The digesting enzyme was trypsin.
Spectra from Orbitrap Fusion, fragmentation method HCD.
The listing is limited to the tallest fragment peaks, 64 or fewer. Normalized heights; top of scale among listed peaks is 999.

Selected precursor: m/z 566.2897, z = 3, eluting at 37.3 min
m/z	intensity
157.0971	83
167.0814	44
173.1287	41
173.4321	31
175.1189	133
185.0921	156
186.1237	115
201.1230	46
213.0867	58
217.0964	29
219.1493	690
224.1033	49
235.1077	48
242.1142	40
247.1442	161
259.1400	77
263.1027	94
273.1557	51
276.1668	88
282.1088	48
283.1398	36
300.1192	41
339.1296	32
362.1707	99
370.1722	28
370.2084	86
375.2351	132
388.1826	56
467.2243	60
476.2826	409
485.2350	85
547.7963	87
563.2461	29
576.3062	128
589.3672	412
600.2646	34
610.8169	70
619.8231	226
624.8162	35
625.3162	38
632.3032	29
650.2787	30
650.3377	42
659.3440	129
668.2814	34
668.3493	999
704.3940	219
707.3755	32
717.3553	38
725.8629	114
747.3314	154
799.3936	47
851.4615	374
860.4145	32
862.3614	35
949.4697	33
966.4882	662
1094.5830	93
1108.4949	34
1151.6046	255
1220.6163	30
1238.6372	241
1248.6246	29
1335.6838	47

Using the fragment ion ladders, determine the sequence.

The 3+ precursor ion, m/z 566.2897, has neutral mass 1695.847 Da.

For the y series, read from the C-terminus and start from water plus a proton (19.018):
y1 175.1189: +156.1011 = R
y2 276.1668: +101.0479 = T
y3 375.2351: +99.0683 = V
y4 476.2826: +101.0475 = T
y5 589.3672: +113.0846 = L/I
y6 704.3940: +115.0268 = D
y7 851.4615: +147.0675 = F
y8 966.4882: +115.0267 = D
y9 1094.5830: +128.0948 = K
y10 1151.6046: +57.0216 = G
y11 1238.6372: +87.0326 = S
y12 1335.6838: +97.0466 = P
Subtract the last y ion from the whole peptide (MH+): 361.17 = unidentified residues

The b series goes from the N-terminus, and its starting value is a proton (1.007):
b2 247.1442: +246.1369 = a gap that fits F + V (order open)
b3 362.1707: +115.0265 = D
b? 1108.4949: +746.3242 = unidentified residues

These singly charged ions give only part of the sequence: [246.1369]DPSGKDFDLTVTR. Read L as L or I.

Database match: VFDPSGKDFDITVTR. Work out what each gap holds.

246.1369 Da is VF, whose residues add up to 246.137.
Its calculated mass is 1695.847 Da, and the precursor gives 1695.847.

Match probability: 99%
Marked peaks:
mz,ion
157.10,int. PS-CO
167.08,int. PS-H2O
173.13,int. TV-CO
175.12,y(1)+
185.09,int. PS
186.12,int. GK
201.12,int. TV
213.09,int. DP
219.15,a(2)+
224.10,int. PSG-H2O
235.11,int. FD-CO
242.11,int. PSG
247.14,b(2)+
259.14,y(2)-NH3+
263.10,int. FD
273.16,int. SGK
276.17,y(2)+
282.11,int. DPS-H2O
300.12,int. DPS
362.17,b(3)+
370.21,int. PSGK
375.24,y(3)+
388.18,int. SGKD
476.28,y(4)+
485.24,int. PSGKD
547.80,y(9)++
576.31,y(10)++
589.37,y(5)+
610.82,y(11)-H2O++
619.82,y(11)++
632.30,int. PSGKDF
659.34,y(12)-H2O++
668.35,y(12)++
704.39,y(6)+
717.36,y(13)-NH3++
725.86,y(13)++
799.39,y(14)++
851.46,y(7)+
949.47,y(8)-NH3+
966.49,y(8)+
1094.58,y(9)+
1108.49,b(10)+
1151.60,y(10)+
1220.62,y(11)-H2O+
1238.64,y(11)+
1335.68,y(12)+